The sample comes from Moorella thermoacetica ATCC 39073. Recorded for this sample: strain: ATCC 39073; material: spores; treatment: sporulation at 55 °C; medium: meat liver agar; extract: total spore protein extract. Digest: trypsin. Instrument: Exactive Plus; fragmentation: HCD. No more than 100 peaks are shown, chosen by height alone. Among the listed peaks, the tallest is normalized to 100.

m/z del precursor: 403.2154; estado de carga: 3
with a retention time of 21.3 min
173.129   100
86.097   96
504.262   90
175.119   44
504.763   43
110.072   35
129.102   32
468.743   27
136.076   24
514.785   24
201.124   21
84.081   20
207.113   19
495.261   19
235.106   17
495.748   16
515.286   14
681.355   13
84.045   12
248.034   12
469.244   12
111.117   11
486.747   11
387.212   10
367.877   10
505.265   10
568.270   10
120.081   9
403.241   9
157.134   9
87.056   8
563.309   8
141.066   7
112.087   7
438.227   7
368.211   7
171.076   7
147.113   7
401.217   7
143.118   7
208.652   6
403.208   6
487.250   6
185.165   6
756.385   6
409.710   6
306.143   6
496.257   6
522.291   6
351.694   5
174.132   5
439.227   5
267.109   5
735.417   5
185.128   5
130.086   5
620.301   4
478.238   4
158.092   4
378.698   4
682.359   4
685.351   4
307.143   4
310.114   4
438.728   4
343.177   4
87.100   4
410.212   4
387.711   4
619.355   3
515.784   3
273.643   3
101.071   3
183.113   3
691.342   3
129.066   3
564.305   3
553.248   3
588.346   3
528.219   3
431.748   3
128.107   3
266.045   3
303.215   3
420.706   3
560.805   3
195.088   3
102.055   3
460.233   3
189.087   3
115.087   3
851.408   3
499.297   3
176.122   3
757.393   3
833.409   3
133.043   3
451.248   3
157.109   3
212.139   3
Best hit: SLAYAYAHRR [99%]
Mods: none
Monoisotopic mass: 1206.6258 Da
Precursor error: -1.2 ppm
Intensity explained: 61%
Backbone bonds with an ion: 6 of 9
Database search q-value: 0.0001
Taxon: Moorella thermoacetica
Peak assignments: 86.097 -> immonium L/I, 87.100 -> immonium L/I 13C, 110.072 -> immonium H, 112.087 -> immonium R-NH3, 136.076 -> immonium Y, 157.109 -> y1-H2O, 157.134 -> int(LA-CO), 158.092 -> y1-NH3, 173.129 -> a2, 174.132 -> a2 13C, 175.119 -> y1, 176.122 -> y1 13C, 183.113 -> b2-H2O, 185.128 -> int(LA), 201.124 -> b2, 207.113 -> int(AY-CO), 235.106 -> int(AY), 306.143 -> int(AYA), 343.177 -> y5-NH3^2+, 351.694 -> y5^2+, 378.698 -> y6-NH3^2+, 387.212 -> y6^2+, 387.711 -> y6^2+ 13C, 451.248 -> y3-NH3, 460.233 -> y7-NH3^2+, 468.743 -> y7^2+, 469.244 -> y7^2+ 13C, 495.748 -> y8-NH3^2+, 504.262 -> y8^2+, 504.763 -> y8^2+ 13C, 505.265 -> y8^2+ 13C2, 522.291 -> y4-NH3, 560.805 -> y9^2+, 685.351 -> y5-NH3, 756.385 -> y6-NH3, 757.393 -> y6-NH3 13C